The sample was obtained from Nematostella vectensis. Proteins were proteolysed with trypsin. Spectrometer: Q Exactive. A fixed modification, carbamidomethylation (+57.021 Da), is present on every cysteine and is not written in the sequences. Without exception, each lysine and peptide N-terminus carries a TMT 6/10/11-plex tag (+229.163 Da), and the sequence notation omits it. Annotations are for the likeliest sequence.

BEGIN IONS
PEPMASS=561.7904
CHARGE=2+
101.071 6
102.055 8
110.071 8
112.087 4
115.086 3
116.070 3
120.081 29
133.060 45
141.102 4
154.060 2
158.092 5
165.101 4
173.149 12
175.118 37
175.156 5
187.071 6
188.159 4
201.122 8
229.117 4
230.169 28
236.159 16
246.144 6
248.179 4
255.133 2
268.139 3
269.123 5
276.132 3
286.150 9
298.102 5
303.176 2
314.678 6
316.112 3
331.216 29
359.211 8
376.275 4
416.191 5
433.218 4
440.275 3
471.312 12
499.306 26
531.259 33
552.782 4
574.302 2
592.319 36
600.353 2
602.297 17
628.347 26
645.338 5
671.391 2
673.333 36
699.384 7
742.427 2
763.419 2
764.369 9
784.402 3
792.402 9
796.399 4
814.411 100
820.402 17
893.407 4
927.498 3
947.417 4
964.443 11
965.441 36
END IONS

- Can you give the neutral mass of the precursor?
  First m/z − 1.00728, then × 2: 1121.566 Da.

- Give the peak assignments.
  175.118 y1; 303.176 y2; 592.319 y5; 764.369 y7; 359.211 b1; 531.259 b3; 602.297 b4; 673.333 b5; 820.402 b6; 158.092 y1-NH3; 286.150 y2-NH3; 433.218 y3-NH3; 331.216 a1; 574.302 a4; 645.338 a5; 792.402 a6; 552.782 precursor-H2O^2; 101.071 Imm-Q; 102.055 Imm-E; 112.087 Imm-R-NH3; 120.081 Imm-F; 230.169 tag ion

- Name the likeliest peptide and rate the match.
  EGDAAFQR
Confidence: 0.99

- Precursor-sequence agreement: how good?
  The calculated m/z equals 561.7907; accordingly, the error equals -0.5 ppm.

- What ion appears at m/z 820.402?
  At m/z 820.402: b6, corresponding to the first 6 residues (EGDAAF), charge 1+.